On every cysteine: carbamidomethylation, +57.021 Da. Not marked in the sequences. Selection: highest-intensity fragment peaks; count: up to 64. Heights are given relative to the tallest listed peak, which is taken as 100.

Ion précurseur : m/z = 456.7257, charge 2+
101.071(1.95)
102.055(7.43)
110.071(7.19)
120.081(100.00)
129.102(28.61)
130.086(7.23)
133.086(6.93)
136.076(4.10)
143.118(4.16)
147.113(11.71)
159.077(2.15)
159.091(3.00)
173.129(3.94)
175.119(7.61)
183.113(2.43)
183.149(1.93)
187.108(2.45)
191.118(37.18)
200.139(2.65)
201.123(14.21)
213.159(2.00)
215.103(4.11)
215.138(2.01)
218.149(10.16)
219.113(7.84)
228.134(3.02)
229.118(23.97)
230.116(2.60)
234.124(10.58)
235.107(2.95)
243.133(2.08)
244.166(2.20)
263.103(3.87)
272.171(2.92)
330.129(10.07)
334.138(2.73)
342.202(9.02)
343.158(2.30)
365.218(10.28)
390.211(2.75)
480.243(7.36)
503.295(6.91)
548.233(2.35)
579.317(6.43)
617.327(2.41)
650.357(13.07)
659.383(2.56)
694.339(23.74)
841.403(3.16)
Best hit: AFDVDFAK
Match confidence: confident, 99%
Could also be: n/a
Precursor mass error: -2.2 ppm
Explained intensity: 68%
Backbone bonds with an ion: 7 of 7
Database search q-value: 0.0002
Neutral mass: 911.437 Da
Ion assignments: 120.081 -> immonium F; 129.102 -> y1-H2O+; 130.086 -> y1-NH3+; 147.113 -> y1+; 187.108 -> int DV-CO; 191.118 -> a2+; 200.139 -> y2-H2O+; 201.123 -> y2-NH3+; 215.103 -> int DV; 218.149 -> y2+; 219.113 -> b2+; 235.107 -> int FD-CO; 263.103 -> int FD; 330.129 -> int DVD; 334.138 -> b3+; 365.218 -> y3+; 480.243 -> y4+; 548.233 -> b5+; 579.317 -> y5+; 694.339 -> y6+; 841.403 -> y7+

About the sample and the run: For digestion, trypsin was used. Mass spectrometer Q Exactive HF, fragmentation HCD.